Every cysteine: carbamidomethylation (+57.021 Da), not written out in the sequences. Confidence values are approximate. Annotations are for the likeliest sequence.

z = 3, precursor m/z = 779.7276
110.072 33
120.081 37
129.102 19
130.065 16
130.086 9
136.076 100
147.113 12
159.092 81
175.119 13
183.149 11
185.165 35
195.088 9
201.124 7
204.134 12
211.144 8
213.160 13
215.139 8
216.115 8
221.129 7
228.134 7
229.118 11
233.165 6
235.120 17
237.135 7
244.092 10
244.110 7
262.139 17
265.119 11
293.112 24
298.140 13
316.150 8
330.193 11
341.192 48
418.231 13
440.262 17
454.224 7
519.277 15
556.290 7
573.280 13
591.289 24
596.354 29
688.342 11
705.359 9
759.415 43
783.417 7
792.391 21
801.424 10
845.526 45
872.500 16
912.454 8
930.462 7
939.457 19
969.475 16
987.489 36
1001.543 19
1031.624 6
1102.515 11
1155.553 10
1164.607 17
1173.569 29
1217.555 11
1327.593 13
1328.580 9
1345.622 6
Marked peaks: y1 +K 147.113; y2 +G 204.134; y3 +H 341.192; y4 +V 440.262; y6 +GV 596.354; y7 +Y 759.415; y8 +I 872.500; y9 +E 1001.543; y10 +Y 1164.607; b2 +HP 235.120; b5 +LNE 591.289; b6 +P 688.342; b7 +L 801.424; b8 +E 930.462; b9 +G 987.489; b10 +W 1173.569; y1-H2O 129.102; y1-NH3 130.086; b3-H2O 330.193; b5-H2O 573.280; b7-H2O 783.417; b8-H2O 912.454; b9-H2O 969.475; b10-H2O 1155.553; int(PL-CO) 183.149; int(HG) 195.088; int(PL) 211.144; int(GW-CO) 216.115; int(LN) 228.134; int(VH) 237.135; int(NE) 244.092; int(GW) 244.110; int(YE-CO) 265.119; int(YE) 293.112; imm(H) 110.072; imm(Y) 136.076; imm(W) 159.092
Candidate: HPLNEPLEGWYEIYGVVHGK (prob. 99%)
Modified residues: none; Molecular formula: C110H157N27O30; Theoretical neutral mass: 2336.1590 Da; Explained intensity: 66%; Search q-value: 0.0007; Observed mass: 2336.161 Da; Residues the ladder does not order: H1-P2, L3-E5, G15-V16

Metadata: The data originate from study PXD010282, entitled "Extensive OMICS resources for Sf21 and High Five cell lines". Species listed for the study: Spodoptera frugiperda and Trichoplusia ni. Conditions of this sample: strain: Sf21; material: cells; extract: tryptic peptides, high pH reversed-phase prefractionated; method: MaxQuant Andromeda peak list, HCD FTMS. The sample was digested using trypsin. Fragments with a clear isotope pattern were recalculated as singly charged ions.